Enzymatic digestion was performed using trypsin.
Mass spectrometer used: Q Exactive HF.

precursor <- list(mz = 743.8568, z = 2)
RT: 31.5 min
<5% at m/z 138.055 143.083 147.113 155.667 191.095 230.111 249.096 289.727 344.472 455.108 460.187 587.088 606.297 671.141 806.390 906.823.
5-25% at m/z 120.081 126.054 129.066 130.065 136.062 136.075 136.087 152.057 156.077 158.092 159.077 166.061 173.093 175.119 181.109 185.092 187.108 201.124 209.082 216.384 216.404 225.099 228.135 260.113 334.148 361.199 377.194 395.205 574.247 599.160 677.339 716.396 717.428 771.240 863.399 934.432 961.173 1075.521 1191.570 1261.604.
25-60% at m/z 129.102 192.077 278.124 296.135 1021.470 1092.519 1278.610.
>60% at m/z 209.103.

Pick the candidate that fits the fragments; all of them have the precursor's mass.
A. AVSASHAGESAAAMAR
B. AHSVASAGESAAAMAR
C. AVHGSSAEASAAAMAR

Candidate B. Ion types: b and y; matched: 6 for A, 13 for B and 3 for C.

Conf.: 99%
Assignments:
209.103,b2
1278.610,y14
296.135,b3
1092.519,y12
1021.470,y11
278.124,b3-H2O
181.109,a2
175.119,y1
863.399,y9
934.432,y10
225.099,int(HS)
1191.570,y13
377.194,y3
677.339,y7
1261.604,y14-NH3
158.092,y1-NH3
395.205,b4
129.066,int(AG)
187.108,int(SV)
159.077,int(AS)
606.297,b7-H2O
143.083,int(AA)
806.390,y8
191.095,b2-H2O